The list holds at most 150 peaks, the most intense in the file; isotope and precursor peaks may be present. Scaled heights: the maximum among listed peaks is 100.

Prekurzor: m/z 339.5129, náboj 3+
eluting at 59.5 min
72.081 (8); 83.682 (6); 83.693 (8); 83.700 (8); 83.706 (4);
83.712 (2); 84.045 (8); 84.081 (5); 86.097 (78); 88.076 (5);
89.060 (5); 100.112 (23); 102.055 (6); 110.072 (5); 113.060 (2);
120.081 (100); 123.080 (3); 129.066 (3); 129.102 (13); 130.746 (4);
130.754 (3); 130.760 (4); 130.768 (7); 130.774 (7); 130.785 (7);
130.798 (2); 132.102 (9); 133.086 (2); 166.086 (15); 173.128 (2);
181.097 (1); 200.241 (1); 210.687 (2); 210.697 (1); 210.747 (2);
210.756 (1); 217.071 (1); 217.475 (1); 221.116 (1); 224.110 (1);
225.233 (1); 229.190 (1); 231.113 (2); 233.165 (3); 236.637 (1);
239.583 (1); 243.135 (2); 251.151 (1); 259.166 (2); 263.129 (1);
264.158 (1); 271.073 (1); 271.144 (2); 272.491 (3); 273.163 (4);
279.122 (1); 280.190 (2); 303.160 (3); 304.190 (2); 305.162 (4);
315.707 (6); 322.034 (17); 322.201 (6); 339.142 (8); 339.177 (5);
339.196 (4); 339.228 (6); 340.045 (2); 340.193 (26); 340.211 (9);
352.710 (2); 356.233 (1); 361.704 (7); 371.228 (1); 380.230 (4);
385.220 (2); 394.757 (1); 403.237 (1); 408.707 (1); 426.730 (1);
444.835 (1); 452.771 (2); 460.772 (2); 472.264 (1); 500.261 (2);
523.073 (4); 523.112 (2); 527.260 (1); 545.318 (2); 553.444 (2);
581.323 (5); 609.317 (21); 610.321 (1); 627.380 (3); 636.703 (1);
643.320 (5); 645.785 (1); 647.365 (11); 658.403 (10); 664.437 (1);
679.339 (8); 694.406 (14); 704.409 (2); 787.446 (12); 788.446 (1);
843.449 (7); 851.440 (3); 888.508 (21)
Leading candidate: M[Oxidation]PKVHIEF 0.85
Molecular formula: C47H73N11O12S
Explained intensity: 45%
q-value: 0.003
Protein match: Vigilin (HDLBP, Q00341)
Taxon: Homo sapiens
Precursor neutral mass: 1015.517 Da
Order not shown by the fragments: M1-H5
Peak labels: 120.08 immonium F | 86.10 immonium L/I | 609.32 b5 | 166.09 y1 | 787.45 b7-CH4SO | 658.40 b6-CH4SO | 72.08 immonium V | 84.05 immonium E-H2O | 361.70 b6++ | 102.06 immonium E | 581.32 a5 | 110.07 immonium H | 84.08 immonium K-NH3 | 305.16 b5++ | 851.44 b7 | 704.41 int(PKVHIE) | 545.32 b5-CH4SO | 243.14 int(IE) | 527.26 y4-H2O | 788.45 b7-CH4SO M+1 | 181.10 b2-CH4SO | 251.15 int(HI) | 426.73 y7-NH3++ | 610.32 b5 M+1

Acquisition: Sample: Homo sapiens. Sample details: material: lung tumor tissue; clinical group: non-small cell lung carcinoma; extract: MHC class I immunoprecipitation (W6/32), eluted peptides. Protease digestion: not performed. The mass spectrometer was orbitrap.